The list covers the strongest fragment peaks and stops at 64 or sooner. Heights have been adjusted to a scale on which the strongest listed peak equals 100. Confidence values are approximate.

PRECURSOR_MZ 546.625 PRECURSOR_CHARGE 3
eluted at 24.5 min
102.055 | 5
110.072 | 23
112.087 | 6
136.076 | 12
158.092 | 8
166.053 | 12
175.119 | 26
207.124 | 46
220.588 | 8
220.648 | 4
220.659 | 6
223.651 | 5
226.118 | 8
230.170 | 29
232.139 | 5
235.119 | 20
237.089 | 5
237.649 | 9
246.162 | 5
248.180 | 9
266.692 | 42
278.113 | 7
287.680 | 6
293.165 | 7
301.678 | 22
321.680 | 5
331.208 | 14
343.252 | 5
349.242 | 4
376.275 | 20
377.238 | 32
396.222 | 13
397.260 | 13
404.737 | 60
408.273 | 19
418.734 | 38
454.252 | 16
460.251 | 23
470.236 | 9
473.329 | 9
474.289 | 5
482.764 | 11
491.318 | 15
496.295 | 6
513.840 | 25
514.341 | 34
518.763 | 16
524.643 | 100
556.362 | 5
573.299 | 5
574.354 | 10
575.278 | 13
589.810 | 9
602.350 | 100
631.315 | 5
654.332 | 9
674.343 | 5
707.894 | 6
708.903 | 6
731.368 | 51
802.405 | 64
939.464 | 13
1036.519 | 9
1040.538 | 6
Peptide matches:
1. (tmt)-FPQPHAGVDEVGR - 99%
Modifications: a TMT 6/10/11-plex tag on the N-terminus; Elemental formula: C70[13C]4H113N20[15N]O21; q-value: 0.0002; Protein match: Ribonuclease HII (rnhB, A0A6P1ZPE1); Taxon: Oceanidesulfovibrio marinus; Stretches of unproven order: none
What each peak is: immonium E 102.06, immonium H 110.07, immonium R-NH3 112.09, y1-NH3 158.09, y1 175.12, internal PH-CO 207.12, internal PQ 226.12, cleaved tag 230.17, y2 232.14, internal PH 235.12, y3 331.21, a1 349.24, b1 377.24, b5++ 418.73, b6++ 454.25, y4 460.25, y9++ 470.24, b2 474.29, b7++ 482.76, y10++ 518.76, a3 574.35, y5 575.28, b9++ 589.81, b3 602.35, y12++ 631.32, b10++ 654.33, y6 674.34, y7 731.37, y8 802.41, y9 939.46, y10 1036.52

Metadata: Biological source: Oceanidesulfovibrio marinus. Recorded for this sample: run type: fraction series; strain: CS1; material: cells. The sample was digested using trypsin. Which instrument and fragmentation? Q Exactive Plus and HCD.